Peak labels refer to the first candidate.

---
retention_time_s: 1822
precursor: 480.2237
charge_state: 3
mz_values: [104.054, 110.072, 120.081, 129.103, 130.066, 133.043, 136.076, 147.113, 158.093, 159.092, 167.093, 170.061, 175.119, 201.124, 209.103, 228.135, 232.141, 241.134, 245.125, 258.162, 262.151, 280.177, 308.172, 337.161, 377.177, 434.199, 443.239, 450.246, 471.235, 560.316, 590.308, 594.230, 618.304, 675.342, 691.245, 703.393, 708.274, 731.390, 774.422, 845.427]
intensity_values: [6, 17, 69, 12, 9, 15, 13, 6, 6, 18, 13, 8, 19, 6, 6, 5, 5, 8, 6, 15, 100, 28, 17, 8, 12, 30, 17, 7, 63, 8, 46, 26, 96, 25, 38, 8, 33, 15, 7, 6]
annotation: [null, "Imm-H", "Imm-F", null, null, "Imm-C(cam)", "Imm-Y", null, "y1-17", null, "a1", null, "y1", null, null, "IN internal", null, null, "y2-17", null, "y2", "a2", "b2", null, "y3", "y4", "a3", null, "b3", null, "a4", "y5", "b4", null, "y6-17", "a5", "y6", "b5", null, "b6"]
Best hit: [Carbamidomethyl]-HIYFINC[Carbamidomethyl]GDSR
Assignment confidence: 50%
Next best: H[Carbamidomethyl]IYFINC[Carbamidomethyl]GDSR [25%]
Measured neutral mass: 1437.649 Da

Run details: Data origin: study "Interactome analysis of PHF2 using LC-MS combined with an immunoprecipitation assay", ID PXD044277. The sample was sourced from Homo sapiens. Recorded for this sample: strain: HepG2; material: cells; genotype: overexpression of Flag/SBP-tagged PHF2; extract: anti-Flag affinity pull-down; treatment: bait: Flag/SBP-PHF2. Proteolytic enzyme: trypsin. The peptide ions were fragmented by HCD; the mass spectrometer was Q Exactive.